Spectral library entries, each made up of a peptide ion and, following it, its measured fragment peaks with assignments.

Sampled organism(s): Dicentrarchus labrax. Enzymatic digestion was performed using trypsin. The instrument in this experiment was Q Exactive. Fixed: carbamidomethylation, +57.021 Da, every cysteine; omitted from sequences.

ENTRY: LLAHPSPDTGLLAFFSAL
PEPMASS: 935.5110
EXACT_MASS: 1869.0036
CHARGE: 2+
131.082 <126> [int. TG-CO]
132.102 <112> [y1]
159.076 <209> [int. TG]
185.128 <78> [y2-H2O]
191.118 <115> [int. AF-CO]
203.139 <196> [y2]
217.097 <165> [int. FS-H2O]
219.113 <126> [int. AF]
235.108 <110> [int. FS]
267.149 <199> [int. FF-CO]
288.134 <172>
290.171 <100> [y3]
295.144 <119> [int. FF]
364.165 <236> [int. FFS-H2O]
382.175 <89> [int. FFS]
407.277 <100> [a4]
435.203 <81>
435.271 <193> [b4]
495.256 <220> [b10++]
537.802 <101>
551.798 <395> [b11++]
587.316 <97>
608.340 <286> [b12++]
619.357 <103> [b6]
643.858 <175> [b13++]
814.479 <92>
831.434 <109> [b8]
852.446 <77>
927.561 <79>
971.495 <72> [b10-H2O]
989.504 <601> [b10]
1060.541 <82>
1074.595 <102> [a11]
1102.589 <1000> [b11]
1173.625 <101>
1187.679 <71> [a12]
1215.673 <345> [b12]
1258.715 <66> [a13]
1286.710 <653> [b13]
1433.780 <219> [b14]
//
How sure: 99%